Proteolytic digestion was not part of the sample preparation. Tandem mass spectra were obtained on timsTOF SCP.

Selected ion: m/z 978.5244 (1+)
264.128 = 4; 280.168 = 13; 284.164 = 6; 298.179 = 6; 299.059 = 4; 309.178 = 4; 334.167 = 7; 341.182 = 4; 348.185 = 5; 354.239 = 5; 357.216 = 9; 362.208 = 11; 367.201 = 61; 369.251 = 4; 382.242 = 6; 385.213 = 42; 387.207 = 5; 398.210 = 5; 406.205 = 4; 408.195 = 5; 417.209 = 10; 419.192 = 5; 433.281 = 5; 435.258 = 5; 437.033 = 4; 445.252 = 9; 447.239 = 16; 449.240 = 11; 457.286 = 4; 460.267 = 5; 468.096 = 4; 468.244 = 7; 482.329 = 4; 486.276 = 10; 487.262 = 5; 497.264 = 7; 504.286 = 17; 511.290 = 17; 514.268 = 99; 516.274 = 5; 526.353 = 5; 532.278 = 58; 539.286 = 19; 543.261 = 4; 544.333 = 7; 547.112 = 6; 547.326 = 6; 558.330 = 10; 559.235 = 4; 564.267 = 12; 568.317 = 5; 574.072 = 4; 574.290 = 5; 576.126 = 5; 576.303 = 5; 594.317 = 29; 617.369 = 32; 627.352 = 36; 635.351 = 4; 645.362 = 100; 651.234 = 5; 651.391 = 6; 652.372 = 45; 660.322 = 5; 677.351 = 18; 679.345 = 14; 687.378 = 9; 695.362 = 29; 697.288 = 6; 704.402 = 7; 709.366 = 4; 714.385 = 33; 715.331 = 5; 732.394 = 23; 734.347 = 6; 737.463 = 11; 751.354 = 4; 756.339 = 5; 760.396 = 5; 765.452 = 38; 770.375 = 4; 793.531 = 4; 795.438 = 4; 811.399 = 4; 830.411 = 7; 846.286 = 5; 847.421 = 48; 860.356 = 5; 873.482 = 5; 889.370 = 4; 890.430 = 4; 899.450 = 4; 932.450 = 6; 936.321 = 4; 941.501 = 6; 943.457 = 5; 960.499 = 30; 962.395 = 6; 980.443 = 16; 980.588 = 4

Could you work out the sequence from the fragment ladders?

The 1+ precursor ion, m/z 978.5244, has neutral mass 977.517 Da.

Reading from the C-terminal end, the y series starts at water plus a proton (19.018):
y? 334.167: +315.149 = an open gap
y? 447.239: +113.072 = L/I
y? 594.317: +147.078 = F
y? 695.362: +101.045 = T
From the final y ion to the whole peptide (MH+): 283.16 = an open gap

Stepping through the b ions from the N-terminus, beginning from a proton (1.007):
b? 284.164: +283.157 = an open gap
b? 385.213: +101.049 = T
b? 532.278: +147.065 = F
b? 645.362: +113.084 = L/I
b? 732.394: +87.032 = S
b? 847.421: +115.027 = D
Going from the last b ion to the whole peptide (MH+ minus water): 113.09 = L/I

Together the steps give {283.157}TFLSDL, with each open stretch written as its mass. L stands for leucine or isoleucine, which have the same mass.

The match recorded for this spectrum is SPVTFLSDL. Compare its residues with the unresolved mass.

SPV weighs 283.153, for the gap of 283.157.
Whole peptide: calculated 977.507 Da, measured 977.517.

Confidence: confident, 99%
Annotated peaks:
* 334.17 = y3
* 447.24 = y4
* 594.32 = y5
* 695.36 = y6
* 284.16 = b3
* 385.21 = b4
* 532.28 = b5
* 645.36 = b6
* 732.39 = b7
* 847.42 = b8
* 576.30 = y5-H2O
* 677.35 = y6-H2O
* 873.48 = y8-H2O
* 367.20 = b4-H2O
* 514.27 = b5-H2O
* 627.35 = b6-H2O
* 714.39 = b7-H2O
* 357.22 = a4
* 504.29 = a5
* 617.37 = a6
* 704.40 = a7
* 960.50 = parent-H2O
* 280.17 = internal PVT-H2O
* 298.18 = internal PVT
* 362.21 = internal TFL
* 445.25 = internal PVTF
* 449.24 = internal TFLS
* 558.33 = internal PVTFL